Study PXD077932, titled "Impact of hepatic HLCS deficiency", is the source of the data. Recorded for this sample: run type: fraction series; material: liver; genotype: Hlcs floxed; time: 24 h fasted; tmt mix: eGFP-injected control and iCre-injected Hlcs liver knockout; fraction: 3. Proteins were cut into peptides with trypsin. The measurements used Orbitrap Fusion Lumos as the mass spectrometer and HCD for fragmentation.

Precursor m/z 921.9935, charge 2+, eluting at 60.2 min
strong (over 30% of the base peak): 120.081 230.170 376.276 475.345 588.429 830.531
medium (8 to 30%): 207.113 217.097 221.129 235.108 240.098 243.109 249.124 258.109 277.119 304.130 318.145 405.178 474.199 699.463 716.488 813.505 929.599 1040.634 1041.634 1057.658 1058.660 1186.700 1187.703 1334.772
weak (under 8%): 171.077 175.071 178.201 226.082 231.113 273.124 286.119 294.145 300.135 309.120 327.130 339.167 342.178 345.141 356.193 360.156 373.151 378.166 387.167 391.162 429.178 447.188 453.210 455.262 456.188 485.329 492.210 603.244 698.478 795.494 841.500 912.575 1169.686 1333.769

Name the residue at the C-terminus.
Lysine (K).

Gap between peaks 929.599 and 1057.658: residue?
Subtraction gives 128.059, which matches the residue mass of glutamine (Q) (128.059).

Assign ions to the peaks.
y1 +K[TMT6plex] at 376.276 | y2 +V at 475.345 | y3 +L at 588.429 | y4 +Q at 716.488 | y5 +N at 830.531 | y6 +V at 929.599 | y7 +Q at 1057.658 | y8 +E at 1186.700 | y9 +F at 1333.769 | b2 +FS at 235.108 | y4-H2O at 698.478 | y4-NH3 at 699.463 | y5-NH3 at 813.505 | y6-NH3 at 912.575 | y7-NH3 at 1040.634 | b2-H2O at 217.097 | b3-H2O at 304.130 | b4-H2O at 391.162 | b5-H2O at 492.210 | a2 at 207.113 | a3 at 294.145 | int. SS at 175.071 | int. TF-CO at 221.129 | int. TF-H2O at 231.113 | int. EQ-H2O at 240.098 | int. NQ at 243.109 | int. TF at 249.124 | int. EQ at 258.109 | int. FE at 277.119 | int. QVN at 342.178 | int. NQL at 356.193 | int. TFE-H2O at 360.156 | int. TFE at 378.166 | int. FEQ-H2O at 387.167 | int. FEQ at 405.178 | int. VNQL at 455.262 | imm(F) at 120.081 | tag ion at 230.170 | y7-NH3 13C at 1041.634 | y7 13C at 1058.660

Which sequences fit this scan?
FSSSTFEQVNQLVK[TMT6plex] (confidence 0.99)

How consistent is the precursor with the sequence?
The expected m/z is 921.9936, making the error -0.1 ppm.

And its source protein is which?
Vitamin D-binding protein (Gc, P21614), residues 52 to 65.

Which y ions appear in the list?
y1, y2, y3, y4, y5, y6, y7, y8 and y9.